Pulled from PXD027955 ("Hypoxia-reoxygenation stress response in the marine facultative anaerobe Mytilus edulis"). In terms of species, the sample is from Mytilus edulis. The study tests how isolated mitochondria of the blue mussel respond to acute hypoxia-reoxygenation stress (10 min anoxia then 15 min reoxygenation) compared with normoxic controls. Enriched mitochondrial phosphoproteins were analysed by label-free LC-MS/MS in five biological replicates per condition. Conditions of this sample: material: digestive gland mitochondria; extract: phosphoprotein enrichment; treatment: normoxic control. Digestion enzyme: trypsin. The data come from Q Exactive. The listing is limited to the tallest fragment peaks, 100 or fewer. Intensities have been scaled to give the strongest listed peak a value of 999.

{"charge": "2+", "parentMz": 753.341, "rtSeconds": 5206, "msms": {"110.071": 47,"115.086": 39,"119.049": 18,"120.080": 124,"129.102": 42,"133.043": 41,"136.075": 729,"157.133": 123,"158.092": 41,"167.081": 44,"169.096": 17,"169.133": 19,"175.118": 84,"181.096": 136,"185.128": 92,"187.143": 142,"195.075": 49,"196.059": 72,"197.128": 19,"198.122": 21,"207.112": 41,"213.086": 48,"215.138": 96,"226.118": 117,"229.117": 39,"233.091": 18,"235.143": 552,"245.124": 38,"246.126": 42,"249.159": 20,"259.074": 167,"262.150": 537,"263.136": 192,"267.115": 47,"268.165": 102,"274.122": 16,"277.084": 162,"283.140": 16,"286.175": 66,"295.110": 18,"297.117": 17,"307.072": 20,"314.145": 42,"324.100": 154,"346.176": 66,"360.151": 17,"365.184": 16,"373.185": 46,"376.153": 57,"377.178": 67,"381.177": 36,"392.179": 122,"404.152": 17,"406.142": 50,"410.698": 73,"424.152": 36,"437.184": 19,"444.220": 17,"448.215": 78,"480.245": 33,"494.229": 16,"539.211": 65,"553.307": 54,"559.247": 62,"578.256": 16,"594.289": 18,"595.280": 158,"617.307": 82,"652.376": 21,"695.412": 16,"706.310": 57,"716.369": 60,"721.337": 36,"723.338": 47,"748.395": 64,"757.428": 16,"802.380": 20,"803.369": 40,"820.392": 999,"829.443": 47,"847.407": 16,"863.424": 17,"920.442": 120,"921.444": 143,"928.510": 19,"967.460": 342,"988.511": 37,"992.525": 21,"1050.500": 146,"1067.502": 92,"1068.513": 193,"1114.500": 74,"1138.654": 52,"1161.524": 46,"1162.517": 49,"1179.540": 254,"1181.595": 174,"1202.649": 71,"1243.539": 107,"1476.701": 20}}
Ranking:
1. YVEM[+15.9949]FPQFADSR (very strong)
Modifications: oxidation on M4 | Molecular formula: C68H96N16O21S | Explained intensity: 64% | Observed mass: 1504.667 Da | Residues the ladder does not order: Y1-V2
What each peak is: {"y7": 820.392, "Y immonium": 136.075, "a2": 235.143, "y2": 262.150, "y8": 967.460, "y10-CH4SO": 1179.540, "b2": 263.136, "internal-EM[+15.9949]-H2O": 259.074, "internal-EM[+15.9949]": 277.084, "y5": 595.280, "y9-CH4SO": 1050.500, "F immonium": 120.080, "b3": 392.179, "internal-PQ": 226.118, "y10": 1243.539, "y1": 175.118, "y4": 448.215, "y9": 1114.500, "y7²⁺": 410.698, "y3": 377.178, "b4": 539.211, "internal-PQFAD": 559.247, "internal-VEM[+15.9949]": 376.153, "y6-NH3": 706.310, "internal-EM[+15.9949]F-H2O": 406.142, "internal-M[+15.9949]F-CO": 267.115, "y6": 723.338, "internal-FPQ": 373.185, "y1-NH3": 158.092, "y7-NH3": 803.369, "internal-VE": 229.117, "b2-H2O": 245.124, "prec-CH4SO²⁺": 721.337, "internal-EM[+15.9949]F": 424.152, "internal-PQ-CO": 198.122, "y7-H2O": 802.380, "internal-M[+15.9949]F": 295.110, "y3-NH3": 360.151, "internal-PQFA": 444.220, "y5-NH3": 578.256}
Further peaks fit a co-eluting peptide: AITLANQANC[+57.0215]PLYIVHVM[+15.9949]SK (3+), giving b2 185.128, b3 286.175, y3 381.177, y4 480.245, y5 617.307, y6 716.369, y8 992.525, y10 1202.649